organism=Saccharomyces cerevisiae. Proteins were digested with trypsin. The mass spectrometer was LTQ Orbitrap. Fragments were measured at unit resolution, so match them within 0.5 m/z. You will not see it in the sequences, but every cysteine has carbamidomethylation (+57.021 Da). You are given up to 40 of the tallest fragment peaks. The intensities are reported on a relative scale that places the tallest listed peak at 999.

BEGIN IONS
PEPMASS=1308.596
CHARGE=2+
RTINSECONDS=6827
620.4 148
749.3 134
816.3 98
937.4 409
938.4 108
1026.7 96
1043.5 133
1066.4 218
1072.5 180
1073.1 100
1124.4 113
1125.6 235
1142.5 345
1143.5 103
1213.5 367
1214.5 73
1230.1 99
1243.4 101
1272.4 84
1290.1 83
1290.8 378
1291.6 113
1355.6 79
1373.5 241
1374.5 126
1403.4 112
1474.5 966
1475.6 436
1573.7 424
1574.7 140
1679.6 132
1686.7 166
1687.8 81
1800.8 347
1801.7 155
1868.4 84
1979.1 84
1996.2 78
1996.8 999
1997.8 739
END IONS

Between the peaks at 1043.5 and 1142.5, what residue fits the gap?
For a gap of 99.0, the match is valine (V), with residue mass 99.1.

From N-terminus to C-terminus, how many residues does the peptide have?
It has 24 residues.

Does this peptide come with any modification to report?
Modifications to report: none.

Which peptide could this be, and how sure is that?
ASGQEFPVNLVTCFEGMEESGSLK
How sure: 99%

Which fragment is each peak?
[(749.3, "y7"), (937.4, "y9"), (1066.4, "y10"), (1213.5, "y11"), (1373.5, "y12"), (1474.5, "y13"), (1573.7, "y14"), (1686.7, "y15"), (1800.8, "y16"), (1072.5, "y19^2"), (816.3, "b8"), (1043.5, "b10"), (1142.5, "b11"), (1679.6, "b15"), (1355.6, "y12-H2O"), (1124.4, "b11-H2O"), (1125.6, "b11-NH3"), (620.4, "y6 or b6"), (1996.8, "y18 or b18"), (938.4, "y9 isotope"), (1143.5, "b11 isotope"), (1214.5, "y11 isotope"), (1374.5, "y12 isotope"), (1475.6, "y13 isotope"), (1574.7, "y14 isotope"), (1687.8, "y15 isotope"), (1801.7, "y16 isotope")]

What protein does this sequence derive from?
Cys-Gly metallodipeptidase DUG1 (DUG1, P43616), residues 154 to 177.

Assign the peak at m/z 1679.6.
For m/z 1679.6, the assignment is b15: the first 15 residues (ASGQEFPVNLVTCFE), charge 1+.

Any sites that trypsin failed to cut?
None were missed.